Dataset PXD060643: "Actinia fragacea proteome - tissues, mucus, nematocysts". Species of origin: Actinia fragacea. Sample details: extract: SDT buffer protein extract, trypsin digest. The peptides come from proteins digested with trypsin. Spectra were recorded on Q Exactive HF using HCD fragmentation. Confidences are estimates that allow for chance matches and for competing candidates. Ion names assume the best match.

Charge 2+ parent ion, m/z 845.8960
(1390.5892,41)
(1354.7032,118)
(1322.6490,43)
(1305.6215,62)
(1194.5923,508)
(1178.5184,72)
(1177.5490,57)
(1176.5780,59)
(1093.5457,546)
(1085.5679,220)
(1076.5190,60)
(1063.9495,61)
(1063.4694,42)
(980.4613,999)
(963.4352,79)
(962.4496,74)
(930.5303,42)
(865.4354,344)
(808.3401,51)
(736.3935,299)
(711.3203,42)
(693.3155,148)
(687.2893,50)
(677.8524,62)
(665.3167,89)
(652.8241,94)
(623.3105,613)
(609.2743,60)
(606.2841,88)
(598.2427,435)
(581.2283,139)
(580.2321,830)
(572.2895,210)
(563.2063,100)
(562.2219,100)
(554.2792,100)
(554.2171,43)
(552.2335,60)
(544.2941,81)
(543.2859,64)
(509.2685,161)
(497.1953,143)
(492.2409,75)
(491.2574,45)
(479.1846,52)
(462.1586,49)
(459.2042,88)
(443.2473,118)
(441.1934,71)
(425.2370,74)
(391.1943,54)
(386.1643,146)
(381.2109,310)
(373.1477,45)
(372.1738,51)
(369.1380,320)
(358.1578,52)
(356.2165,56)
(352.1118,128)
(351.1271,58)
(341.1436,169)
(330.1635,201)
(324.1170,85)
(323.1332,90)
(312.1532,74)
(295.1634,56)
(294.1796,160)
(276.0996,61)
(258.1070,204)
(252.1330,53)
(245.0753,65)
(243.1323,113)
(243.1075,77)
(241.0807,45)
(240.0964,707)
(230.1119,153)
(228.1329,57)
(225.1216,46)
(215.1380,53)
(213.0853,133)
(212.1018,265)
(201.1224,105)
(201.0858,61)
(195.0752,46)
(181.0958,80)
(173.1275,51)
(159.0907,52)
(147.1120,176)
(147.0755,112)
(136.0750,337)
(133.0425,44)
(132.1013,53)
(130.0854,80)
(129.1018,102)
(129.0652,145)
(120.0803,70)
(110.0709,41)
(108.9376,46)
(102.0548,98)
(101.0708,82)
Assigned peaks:
- 147.1120: y1
- 294.1796: y2
- 381.2109: y3
- 509.2685: y4
- 623.3105: y5
- 736.3935: y6
- 865.4354: y7
- 980.4613: y8
- 1093.5457: y9
- 1194.5923: y10
- 1322.6490: y11
- 240.0964: b2
- 369.1380: b3
- 497.1953: b4
- 598.2427: b5
- 711.3203: b6
- 129.1018: y1-18
- 130.0854: y1-17
- 491.2574: y4-18
- 492.2409: y4-17
- 606.2841: y5-17
- 962.4496: y8-18
- 963.4352: y8-17
- 1076.5190: y9-17
- 1176.5780: y10-18
- 1305.6215: y11-17
- 652.8241: y11-18^2
- 351.1271: b3-18
- 352.1118: b3-17
- 479.1846: b4-18
- 580.2321: b5-18
- 693.3155: b6-18
- 808.3401: b7-18
- 212.1018: a2
- 341.1436: a3
- 215.1380: int TL
- 225.1216: int EI-18
- 228.1329: int IN
- 230.1119: int QT
- 243.1075: int NQ
- 243.1323: int EI
- 245.0753: int DE
- 258.1070: int QE
- 312.1532: int TLD-18
- 330.1635: int TLD
- 358.1578: int LDE
- 386.1643: int QEQ
- 459.2042: int TLDE
- 101.0708: Imm-Q
- 102.0548: Imm-E
- 120.0803: Imm-F
Peptide: (-17.03)-QQEQTLDEINQSFK
Conf.: high
Calculated monoisotopic mass: 1689.7846 Da; Precursor error: -4.2 ppm; Matched intensity: 71%; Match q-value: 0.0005; Source protein: Allograft inflammatory factor 1-like isoform X1 (LOC116296482, A0A6P8I5U8); Precursor neutral mass: 1689.777 Da